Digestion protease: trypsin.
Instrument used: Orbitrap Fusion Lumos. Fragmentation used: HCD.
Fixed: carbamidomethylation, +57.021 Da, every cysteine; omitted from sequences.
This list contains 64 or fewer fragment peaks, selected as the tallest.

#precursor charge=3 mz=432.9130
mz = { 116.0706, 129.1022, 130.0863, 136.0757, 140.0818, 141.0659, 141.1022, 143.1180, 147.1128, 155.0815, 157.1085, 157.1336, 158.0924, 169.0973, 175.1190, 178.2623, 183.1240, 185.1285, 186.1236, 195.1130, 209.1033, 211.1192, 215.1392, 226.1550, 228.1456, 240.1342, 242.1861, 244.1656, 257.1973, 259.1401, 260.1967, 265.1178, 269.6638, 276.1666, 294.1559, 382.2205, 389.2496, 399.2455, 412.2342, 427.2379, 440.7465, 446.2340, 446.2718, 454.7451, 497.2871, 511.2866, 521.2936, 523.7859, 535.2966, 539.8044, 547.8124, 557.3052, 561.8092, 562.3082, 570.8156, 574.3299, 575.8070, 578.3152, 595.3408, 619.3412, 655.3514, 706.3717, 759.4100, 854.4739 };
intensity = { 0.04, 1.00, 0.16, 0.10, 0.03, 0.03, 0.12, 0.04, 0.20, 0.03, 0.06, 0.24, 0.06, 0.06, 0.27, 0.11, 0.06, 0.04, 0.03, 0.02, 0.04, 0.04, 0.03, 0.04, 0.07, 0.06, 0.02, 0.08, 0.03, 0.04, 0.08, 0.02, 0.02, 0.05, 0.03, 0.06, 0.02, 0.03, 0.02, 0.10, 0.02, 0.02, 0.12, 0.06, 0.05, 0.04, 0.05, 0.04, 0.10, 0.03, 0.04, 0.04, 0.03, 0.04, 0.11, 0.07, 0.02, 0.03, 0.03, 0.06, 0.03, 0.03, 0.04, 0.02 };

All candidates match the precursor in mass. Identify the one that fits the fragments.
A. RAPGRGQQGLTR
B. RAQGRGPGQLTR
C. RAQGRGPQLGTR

Answer: A

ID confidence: 99%
Fragment annotation: y1 at 175.1190, y2 at 276.1666, y3 at 389.2496, y4 at 446.2718, y5 at 574.3299, y7 at 759.4100, y10++ at 535.2966, y11++ at 570.8156, b2 at 228.1456, b4 at 382.2205, b5++ at 269.6638, b6 at 595.3408, b9++ at 454.7451, b10++ at 511.2866, b11++ at 561.8092, y1-H2O at 157.1085, y1-NH3 at 158.0924, y2-NH3 at 259.1401, y3-H2O++ at 186.1236, y5-NH3 at 557.3052, b2-NH3 at 211.1192, b5-NH3 at 521.2936, b6-NH3 at 578.3152, b7-NH3 at 706.3717, b9-NH3++ at 446.2340, parent-NH3+++ at 427.2379, b11++ M+1 at 562.3082